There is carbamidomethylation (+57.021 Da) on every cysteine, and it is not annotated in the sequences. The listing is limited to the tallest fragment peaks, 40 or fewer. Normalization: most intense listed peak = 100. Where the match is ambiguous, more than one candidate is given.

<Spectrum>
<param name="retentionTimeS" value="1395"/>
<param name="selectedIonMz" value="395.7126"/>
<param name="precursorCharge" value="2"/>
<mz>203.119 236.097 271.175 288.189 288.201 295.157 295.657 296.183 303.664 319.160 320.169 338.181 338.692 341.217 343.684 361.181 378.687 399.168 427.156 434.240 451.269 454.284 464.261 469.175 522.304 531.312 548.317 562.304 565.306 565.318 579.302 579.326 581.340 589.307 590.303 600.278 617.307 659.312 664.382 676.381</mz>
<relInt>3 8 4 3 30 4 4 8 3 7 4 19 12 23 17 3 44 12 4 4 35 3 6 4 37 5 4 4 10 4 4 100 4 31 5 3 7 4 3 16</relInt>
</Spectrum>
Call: NPGAYLR
Estimated confidence: secure, 98%
Formula: C35H55N11O10; Theoretical neutral mass: 789.4133 Da; Precursor mass error: -3.4 ppm; Share of listed intensity explained: 48%; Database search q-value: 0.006; Species: Candidatus Lokiarchaeum; Order not fixed by the main ion series: L6-R7
Assigned peaks: 271.175 = y2-NH3, 288.201 = y2, 338.692 = y6(2+), 434.240 = y3-NH3, 451.269 = y3, 522.304 = y4, 562.304 = y5-NH3, 579.326 = y5, 676.381 = y6

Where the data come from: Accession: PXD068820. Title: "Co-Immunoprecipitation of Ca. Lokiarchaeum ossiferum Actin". Derived from Candidatus Lokiarchaeum ossiferum. Recorded for this sample: material: formaldehyde-crosslinked cell lysate; treatment: anti-Lokiactin antibody pull-down; extract: immunoprecipitation, on-bead digest. Digest: trypsin. Spectrometer: timsTOF HT.